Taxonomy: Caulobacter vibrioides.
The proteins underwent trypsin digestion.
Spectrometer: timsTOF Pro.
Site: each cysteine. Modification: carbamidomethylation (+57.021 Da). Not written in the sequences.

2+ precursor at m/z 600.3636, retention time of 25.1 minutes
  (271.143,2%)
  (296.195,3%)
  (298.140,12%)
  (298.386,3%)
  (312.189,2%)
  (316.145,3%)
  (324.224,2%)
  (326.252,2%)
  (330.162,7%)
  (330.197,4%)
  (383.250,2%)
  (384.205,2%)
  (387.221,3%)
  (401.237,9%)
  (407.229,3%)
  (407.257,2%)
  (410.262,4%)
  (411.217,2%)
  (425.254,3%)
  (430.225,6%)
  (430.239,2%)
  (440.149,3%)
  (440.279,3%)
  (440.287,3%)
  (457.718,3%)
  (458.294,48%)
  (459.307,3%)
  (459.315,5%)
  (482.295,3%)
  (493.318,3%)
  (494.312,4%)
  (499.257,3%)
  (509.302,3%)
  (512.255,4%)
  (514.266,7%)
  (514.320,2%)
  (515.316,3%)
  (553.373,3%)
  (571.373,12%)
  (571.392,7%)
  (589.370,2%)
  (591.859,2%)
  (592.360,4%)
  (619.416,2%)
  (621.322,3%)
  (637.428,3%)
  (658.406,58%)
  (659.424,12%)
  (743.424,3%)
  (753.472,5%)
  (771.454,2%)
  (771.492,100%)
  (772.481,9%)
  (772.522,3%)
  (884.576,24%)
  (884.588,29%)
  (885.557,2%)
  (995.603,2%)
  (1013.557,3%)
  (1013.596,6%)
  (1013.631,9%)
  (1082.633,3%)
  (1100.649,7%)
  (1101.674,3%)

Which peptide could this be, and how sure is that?
- VSEIISLPLTK (secure, 99%)

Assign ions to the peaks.
298.140: b3-18; 312.189: int. PLT; 316.145: b3; 324.224: int. LPL; 330.162: int. SEI; 411.217: b4-18; 440.287: y4-18; 458.294: y4; 553.373: y5-18; 571.373: y5; 658.406: y6; 753.472: y7-18; 771.492: y7; 884.576: y8; 995.603: y9-18; 1013.631: y9; 1082.633: y10-18; 1100.649: y10

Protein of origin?
Cytochrome c oxidase subunit 2 (coxB, A0A290N213), residues 156 to 166.

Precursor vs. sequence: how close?
The calculated m/z comes out at 600.3659, for an error of -3.9 ppm.

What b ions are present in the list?
b3.